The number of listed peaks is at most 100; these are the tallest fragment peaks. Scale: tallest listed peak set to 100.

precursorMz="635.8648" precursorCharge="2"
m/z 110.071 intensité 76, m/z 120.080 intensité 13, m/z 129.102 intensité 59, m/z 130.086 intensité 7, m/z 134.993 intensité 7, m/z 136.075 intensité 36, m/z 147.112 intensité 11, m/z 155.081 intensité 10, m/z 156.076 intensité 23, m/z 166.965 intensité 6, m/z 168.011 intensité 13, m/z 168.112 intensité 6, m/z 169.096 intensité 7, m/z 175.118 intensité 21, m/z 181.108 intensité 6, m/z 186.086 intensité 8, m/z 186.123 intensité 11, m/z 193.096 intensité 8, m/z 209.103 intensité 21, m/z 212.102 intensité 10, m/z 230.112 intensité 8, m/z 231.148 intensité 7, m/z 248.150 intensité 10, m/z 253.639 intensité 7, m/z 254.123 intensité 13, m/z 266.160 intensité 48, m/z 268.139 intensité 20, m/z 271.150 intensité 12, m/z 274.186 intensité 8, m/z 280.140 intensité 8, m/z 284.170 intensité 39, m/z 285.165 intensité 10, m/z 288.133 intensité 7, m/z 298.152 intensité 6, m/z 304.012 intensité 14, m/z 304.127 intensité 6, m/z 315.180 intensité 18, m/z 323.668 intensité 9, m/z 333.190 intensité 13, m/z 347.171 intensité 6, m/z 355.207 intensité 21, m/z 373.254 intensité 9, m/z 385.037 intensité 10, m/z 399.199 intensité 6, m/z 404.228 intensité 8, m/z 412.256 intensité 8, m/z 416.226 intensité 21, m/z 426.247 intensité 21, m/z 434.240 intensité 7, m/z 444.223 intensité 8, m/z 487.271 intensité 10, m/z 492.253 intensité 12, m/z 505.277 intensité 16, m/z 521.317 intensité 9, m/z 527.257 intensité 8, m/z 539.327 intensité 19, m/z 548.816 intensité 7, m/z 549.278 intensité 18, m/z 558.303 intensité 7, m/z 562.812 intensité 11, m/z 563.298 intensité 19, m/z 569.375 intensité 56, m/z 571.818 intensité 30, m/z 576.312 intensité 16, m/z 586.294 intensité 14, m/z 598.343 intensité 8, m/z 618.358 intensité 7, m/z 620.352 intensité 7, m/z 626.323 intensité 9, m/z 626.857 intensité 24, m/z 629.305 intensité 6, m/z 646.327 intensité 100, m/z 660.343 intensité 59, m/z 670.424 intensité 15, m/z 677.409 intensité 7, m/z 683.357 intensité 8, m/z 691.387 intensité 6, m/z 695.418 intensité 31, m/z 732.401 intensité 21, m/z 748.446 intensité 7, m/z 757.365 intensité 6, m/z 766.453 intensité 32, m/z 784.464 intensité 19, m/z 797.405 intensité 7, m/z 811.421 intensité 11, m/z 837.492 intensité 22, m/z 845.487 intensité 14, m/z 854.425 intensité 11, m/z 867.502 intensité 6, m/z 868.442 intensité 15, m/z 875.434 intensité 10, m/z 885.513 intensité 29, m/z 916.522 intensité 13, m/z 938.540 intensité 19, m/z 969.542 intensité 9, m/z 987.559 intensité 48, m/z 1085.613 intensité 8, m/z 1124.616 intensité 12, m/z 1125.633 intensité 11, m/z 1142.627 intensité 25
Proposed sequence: KGFTAAGVLAAHK [0.99]
Mods: none | Monoisotopic mass: 1269.7194 Da | Precursor error: -3.4 ppm | Source protein: Pyrroline-5-carboxylate reductase 1, mitochondrial (PYCR1, P32322) | Residues: 17-29 | Protein's organism: Homo sapiens
Peaks accounted for: 147.11 y1, 284.17 y2, 355.21 y3, 426.25 y4, 539.33 y5, 695.42 y7, 766.45 y8, 837.49 y9, 938.54 y10, 1085.61 y11, 1142.63 y12, 571.82 y12²⁺, 186.12 b2, 333.19 b3, 434.24 b4, 505.28 b5, 576.31 b6, 732.40 b8, 845.49 b9, 916.52 b10, 987.56 b11, 1124.62 b12, 562.81 b12²⁺, 129.10 y1-H2O, 130.09 y1-NH3, 266.16 y2-H2O, 168.11 b2-H2O, 169.10 b2-NH3, 315.18 b3-H2O, 416.23 b4-H2O, 558.30 b6-H2O, 969.54 b11-H2O, 626.86 precursor-H2O²⁺, 181.11 AH-CO internal, 209.10 AH internal, 280.14 AAH internal, 110.07 H immonium, 120.08 F immonium

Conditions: This sample is of Homo sapiens origin. The fragmentation method was HCD.